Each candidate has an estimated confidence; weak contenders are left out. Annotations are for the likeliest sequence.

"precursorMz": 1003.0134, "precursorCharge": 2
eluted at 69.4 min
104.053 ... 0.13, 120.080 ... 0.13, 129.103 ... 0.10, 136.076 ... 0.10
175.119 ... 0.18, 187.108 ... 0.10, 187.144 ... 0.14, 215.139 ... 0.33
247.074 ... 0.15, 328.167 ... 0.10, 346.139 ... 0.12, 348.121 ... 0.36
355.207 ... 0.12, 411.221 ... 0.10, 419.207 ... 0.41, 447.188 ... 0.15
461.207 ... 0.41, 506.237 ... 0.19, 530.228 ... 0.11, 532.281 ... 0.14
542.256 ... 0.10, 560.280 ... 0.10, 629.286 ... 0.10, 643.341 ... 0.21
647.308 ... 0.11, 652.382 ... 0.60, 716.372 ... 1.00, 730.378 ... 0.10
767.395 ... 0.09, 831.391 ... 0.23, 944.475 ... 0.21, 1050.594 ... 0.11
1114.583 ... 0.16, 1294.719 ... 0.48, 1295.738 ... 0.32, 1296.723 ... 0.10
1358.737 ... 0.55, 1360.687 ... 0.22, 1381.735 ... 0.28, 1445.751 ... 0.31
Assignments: 104.05 imm(M) | 120.08 imm(F) | 175.12 y1 | 187.11 internal-VS | 187.14 a2 | 215.14 b2 | 247.07 internal-MD | 328.17 b3-H2O | 348.12 internal-TMD | 355.21 y3-CH4SO | 419.21 y3 | 447.19 internal-TMDV | 461.21 b4 | 506.24 y4 | 532.28 a5 | 542.26 b5-H2O | 560.28 b5 | 629.29 b6-H2O | 643.34 internal-PFGLLD | 647.31 b6 | 652.38 y6-CH4SO | 716.37 y6 | 831.39 y7 | 944.48 y8 | 1050.59 y10-CH4SO | 1114.58 y10 | 1294.72 y12-CH4SO | 1358.74 y12 | 1445.75 y13
Shortlist:
1) LTMDVSPFGLLDPLSPM[+15.9949]R - 99%
Modifications: oxidation on M17
Formula: C89H145N21O27S2
Mass error: +3.1 ppm
Intensity explained: 82%
Backbone bonds with an ion: 11 of 17
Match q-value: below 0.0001
From protein: Heat shock protein 21, chloroplastic (HSP21, P31170)
Position in protein: 76-93
Species: Arabidopsis thaliana
Precursor neutral mass: 2004.012 Da

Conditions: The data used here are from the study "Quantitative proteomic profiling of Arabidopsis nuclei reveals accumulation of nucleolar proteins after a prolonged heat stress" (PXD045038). Species: Arabidopsis thaliana. The sample: strain: Col-0; material: seedling nuclei; time: 15-day-old seedlings; medium: MS medium with 1% sucrose; extract: nuclear protein extract. The protease used was trypsin. Spectra were acquired on Q Exactive Plus.